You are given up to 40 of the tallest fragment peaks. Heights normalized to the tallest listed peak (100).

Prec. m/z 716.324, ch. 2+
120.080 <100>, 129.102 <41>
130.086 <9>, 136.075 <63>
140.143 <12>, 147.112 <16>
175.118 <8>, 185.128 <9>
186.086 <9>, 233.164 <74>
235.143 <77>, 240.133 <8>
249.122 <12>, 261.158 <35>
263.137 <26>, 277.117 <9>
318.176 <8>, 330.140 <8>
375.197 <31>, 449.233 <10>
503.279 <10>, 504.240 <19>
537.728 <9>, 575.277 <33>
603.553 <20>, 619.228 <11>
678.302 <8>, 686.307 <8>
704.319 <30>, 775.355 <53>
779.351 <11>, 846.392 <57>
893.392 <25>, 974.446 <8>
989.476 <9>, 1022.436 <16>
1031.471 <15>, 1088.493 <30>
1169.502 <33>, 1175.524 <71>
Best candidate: YVFENTNDSSQK - 0.99
Mods: none
Formula: C61H90N16O24
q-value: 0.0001
Organism: Mus musculus
Observed mass: 1430.633 Da
Residues whose order the peaks leave open: Y1-V2, N7-D8, S9-Q11
Peak identities: y1+ at 147.112; y4+ at 449.233; y6+ at 678.302; y7+ at 779.351; y8+ at 893.392; y9+ at 1022.436; y10+ at 1169.502; b2+ at 263.137; y1-H2O+ at 129.102; y1-NH3+ at 130.086; a2+ at 235.143; int NTN at 330.140; immonium F at 120.080; immonium Y at 136.075

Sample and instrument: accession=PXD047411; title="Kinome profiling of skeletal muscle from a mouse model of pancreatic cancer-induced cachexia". The sample material stems from Mus musculus. Conditions of this sample: strain: C57BL/6J; material: quadriceps muscle; extract: multiplexed kinase inhibitor bead enrichment. Digestion: trypsin. The fragmentation method was HCD, and the measurements were made on Q Exactive HF.